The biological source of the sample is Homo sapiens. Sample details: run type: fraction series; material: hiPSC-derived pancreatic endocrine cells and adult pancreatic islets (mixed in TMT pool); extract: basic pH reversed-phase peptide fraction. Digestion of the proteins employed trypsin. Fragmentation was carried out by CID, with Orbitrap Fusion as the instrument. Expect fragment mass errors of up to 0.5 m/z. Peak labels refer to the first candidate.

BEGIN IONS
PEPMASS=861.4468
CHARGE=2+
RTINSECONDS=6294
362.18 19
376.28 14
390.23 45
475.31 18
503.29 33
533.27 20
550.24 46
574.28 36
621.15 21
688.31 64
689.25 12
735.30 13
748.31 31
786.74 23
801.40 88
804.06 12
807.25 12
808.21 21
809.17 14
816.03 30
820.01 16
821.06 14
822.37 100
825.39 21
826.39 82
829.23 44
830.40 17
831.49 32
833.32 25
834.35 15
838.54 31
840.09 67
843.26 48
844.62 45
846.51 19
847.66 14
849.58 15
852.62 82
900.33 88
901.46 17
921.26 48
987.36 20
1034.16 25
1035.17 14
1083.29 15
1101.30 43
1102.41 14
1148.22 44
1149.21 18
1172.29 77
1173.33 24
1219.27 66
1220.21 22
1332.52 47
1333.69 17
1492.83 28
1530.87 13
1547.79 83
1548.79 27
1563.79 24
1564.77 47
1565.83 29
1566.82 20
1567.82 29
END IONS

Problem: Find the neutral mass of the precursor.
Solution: In daltons, 1720.879, from (m/z − 1.00728) × 2.

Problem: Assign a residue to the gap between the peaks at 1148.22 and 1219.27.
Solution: With a residue mass of 71.04, alanine (A) matches the gap of 71.05.

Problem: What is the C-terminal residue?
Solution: R, arginine.

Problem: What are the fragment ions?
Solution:
a1 362.18
b1 390.23
a2 475.31
b2 503.29
y4-NH3 533.27
y4 550.24
b3 574.28
y5 621.15
b4 688.31
b4 isotope 689.25
y6 735.30
b5 801.40
y7 822.37
precursor-H2O(2+) 852.62
b6 900.33
b6 isotope 901.46
y8 921.26
b7 987.36
b8 1101.30
b8 isotope 1102.41
y10 1148.22
y10 isotope 1149.21
y11 1219.27
y11 isotope 1220.21
y12 1332.52
y12 isotope 1333.69
b12 1547.79
b12 isotope 1548.79

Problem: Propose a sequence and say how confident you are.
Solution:
1) [+229.1629]-C[+57.0215]LANLVSNAPYDR | 0.99

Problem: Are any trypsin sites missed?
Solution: Zero.